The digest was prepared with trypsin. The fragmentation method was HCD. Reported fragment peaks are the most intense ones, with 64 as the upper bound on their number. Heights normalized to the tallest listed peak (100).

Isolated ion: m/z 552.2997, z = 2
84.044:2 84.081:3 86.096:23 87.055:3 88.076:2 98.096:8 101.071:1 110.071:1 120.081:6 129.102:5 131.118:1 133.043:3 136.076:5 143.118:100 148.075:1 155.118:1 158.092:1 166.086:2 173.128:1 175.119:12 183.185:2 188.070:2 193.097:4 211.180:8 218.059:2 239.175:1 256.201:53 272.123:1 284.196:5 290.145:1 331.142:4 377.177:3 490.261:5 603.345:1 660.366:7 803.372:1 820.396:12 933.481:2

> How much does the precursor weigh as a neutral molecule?
In daltons, 1102.585, from (m/z − 1.00728) × 2.

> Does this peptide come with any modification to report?
Yes, the peptide is modified: carbamidomethylation on the N-terminus and carbamidomethylation on C3.

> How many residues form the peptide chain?
9 residues in total.

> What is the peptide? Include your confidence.
[+57.0215]-LLC[+57.0215]GLLSDR
Conf.: very likely

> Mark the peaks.
a1 = 143.118, a2 = 256.201, immonium L/I = 86.096, y7 = 820.396, y1 = 175.119, y6 = 660.366, b2 = 284.196, y4 = 490.261, internal LC[+57.0215]G = 331.142, y3 = 377.177, immonium C(cam) = 133.043, y8 = 933.481, internal C[+57.0215]G = 218.059, y5 = 603.345, y1-NH3 = 158.092, y7-NH3 = 803.372, y2 = 290.145